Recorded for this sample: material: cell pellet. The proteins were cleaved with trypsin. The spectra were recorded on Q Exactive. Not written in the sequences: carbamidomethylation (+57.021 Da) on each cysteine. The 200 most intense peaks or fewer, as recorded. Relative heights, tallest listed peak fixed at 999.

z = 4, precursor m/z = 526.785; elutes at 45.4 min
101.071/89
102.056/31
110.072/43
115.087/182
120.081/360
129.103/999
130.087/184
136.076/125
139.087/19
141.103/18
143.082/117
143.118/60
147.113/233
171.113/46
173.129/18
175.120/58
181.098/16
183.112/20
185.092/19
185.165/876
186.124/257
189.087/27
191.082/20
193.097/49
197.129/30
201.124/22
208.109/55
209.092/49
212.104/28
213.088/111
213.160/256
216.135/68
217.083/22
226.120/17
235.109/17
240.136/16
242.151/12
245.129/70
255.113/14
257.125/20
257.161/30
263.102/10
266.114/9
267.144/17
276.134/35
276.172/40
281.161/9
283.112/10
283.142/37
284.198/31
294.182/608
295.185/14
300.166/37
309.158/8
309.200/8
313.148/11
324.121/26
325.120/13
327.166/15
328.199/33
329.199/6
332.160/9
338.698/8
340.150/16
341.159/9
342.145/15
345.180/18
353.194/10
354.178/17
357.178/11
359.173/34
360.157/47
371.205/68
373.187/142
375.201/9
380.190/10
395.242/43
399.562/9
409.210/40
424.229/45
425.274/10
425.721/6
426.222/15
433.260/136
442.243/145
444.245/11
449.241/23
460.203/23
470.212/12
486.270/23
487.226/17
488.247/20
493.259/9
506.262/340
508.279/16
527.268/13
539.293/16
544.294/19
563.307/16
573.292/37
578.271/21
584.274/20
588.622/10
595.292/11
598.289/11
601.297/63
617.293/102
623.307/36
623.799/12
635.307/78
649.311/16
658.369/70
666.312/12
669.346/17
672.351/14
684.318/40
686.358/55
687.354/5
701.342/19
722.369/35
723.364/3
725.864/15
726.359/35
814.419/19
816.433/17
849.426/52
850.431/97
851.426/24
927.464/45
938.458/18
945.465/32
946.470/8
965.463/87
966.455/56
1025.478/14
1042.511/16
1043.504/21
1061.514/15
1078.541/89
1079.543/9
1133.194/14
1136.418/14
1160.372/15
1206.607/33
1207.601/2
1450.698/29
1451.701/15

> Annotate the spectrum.
* 147.113 = y1
* 294.182 = y2
* 409.210 = y3
* 506.262 = y4
* 635.307 = y5
* 850.431 = y7
* 425.721 = y7(2+)
* 965.463 = y8
* 1078.541 = y9
* 1206.607 = y10
* 725.864 = y12(2+)
* 213.160 = b2
* 284.198 = b3
* 129.103 = y1-18
* 130.087 = y1-17
* 276.172 = y2-18
* 488.247 = y4-18
* 617.293 = y5-18
* 1061.514 = y9-17
* 595.292 = y10-17(2+)
* 185.165 = a2
* 115.087 = int(AA-28)
* 143.082 = int(AA)
* 143.118 = int(VA-28)
* 171.113 = int(VA)
* 185.092 = int(PD-28)
* 186.124 = int(GK)
* 212.104 = int(NP)
* 213.088 = int(PD)
* 216.135 = int(SK)
* 235.109 = int(DF-28)
* 242.151 = int(QL)
* 245.129 = int(PF)
* 257.161 = int(AGK)
* 263.102 = int(DF)
* 276.134 = int(FQ)
* 300.166 = int(GKN)
* 327.166 = int(SKE-18)
* 328.199 = int(AAGK)
* 345.180 = int(SKE)
* 357.178 = int(QLD)
* 359.173 = int(NPF)
* 360.157 = int(PDF)
* 371.205 = int(AGKN)
* 373.187 = int(PFQ)
* 444.245 = int(LDSK)
* 460.203 = int(DSKE)
* 486.270 = int(PFQL)
* 601.297 = int(PFQLD)
* 101.071 = imm Q
* 102.056 = imm E
* 120.081 = imm F
* 295.185 = y2 isotope
* 1079.543 = y9 isotope
* 1207.601 = y10 isotope

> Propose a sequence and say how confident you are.
LVAAGKNPFQLDSKEPDFK [99%]

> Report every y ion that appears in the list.
y1, y2, y3, y4, y5, y7, y8, y9, y10 and y12.